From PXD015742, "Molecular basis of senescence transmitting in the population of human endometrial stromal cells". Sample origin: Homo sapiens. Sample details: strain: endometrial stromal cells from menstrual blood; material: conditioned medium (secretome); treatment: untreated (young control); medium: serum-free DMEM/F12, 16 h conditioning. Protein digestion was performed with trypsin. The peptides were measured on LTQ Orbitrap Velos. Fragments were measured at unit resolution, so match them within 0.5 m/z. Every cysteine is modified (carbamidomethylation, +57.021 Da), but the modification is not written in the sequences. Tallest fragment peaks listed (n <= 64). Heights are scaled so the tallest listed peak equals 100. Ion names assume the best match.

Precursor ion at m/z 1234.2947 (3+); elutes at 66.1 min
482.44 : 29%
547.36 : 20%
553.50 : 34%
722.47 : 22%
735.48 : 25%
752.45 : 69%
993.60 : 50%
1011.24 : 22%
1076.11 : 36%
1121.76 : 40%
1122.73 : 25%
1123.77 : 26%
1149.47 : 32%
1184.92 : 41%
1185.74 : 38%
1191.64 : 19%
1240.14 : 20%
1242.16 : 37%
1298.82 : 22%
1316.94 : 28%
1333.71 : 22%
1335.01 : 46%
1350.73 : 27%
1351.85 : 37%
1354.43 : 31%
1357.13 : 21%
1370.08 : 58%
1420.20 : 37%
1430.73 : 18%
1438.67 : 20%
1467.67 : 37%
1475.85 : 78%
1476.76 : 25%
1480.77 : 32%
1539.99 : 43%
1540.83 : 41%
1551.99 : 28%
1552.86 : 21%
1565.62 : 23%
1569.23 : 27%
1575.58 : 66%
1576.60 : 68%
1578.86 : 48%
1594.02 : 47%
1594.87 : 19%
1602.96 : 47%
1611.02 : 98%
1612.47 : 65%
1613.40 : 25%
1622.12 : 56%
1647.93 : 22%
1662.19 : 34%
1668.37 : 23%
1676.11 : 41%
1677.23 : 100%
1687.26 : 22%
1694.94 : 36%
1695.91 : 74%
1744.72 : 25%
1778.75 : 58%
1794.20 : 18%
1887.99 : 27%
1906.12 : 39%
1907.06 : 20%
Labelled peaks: y4 at 482.44; y5 +A at 553.50; y7 +QA at 752.45; y9 +QI at 993.60; y12 +TQQ at 1350.73; y15 +GGE at 1594.02; y16 +T at 1694.94; y21(2+) at 1149.47; y22(2+) +A at 1184.92; y26(2+) at 1370.08; y33(2+) at 1744.72; y34(2+) +V at 1794.20; b5 at 547.36; b15 at 1551.99; b18 +LQL at 1906.12; b32(2+) at 1676.11; y7-NH3 at 735.48; b13-NH3 at 1316.94; b16-NH3 at 1647.93; y10 or b11 at 1121.76; b13 or y12-NH3 at 1333.71; b15 M+1 at 1552.86; y15 M+1 at 1594.87; b18 M+1 at 1907.06
Likeliest peptide: NVVFSPYGVASVLAM(ox)LQLTTGGETQQQIQAAMGFK
Reliability: 90%
Modified residues: oxidation on M15
Molecular formula: C164H262N42O51S2
Precursor mass error: -0.5 ppm
Backbone bonds with an ion: 16 of 34
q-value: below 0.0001
From protein: Plasminogen activator inhibitor 1 (SERPINE1, P05121)
Species: Homo sapiens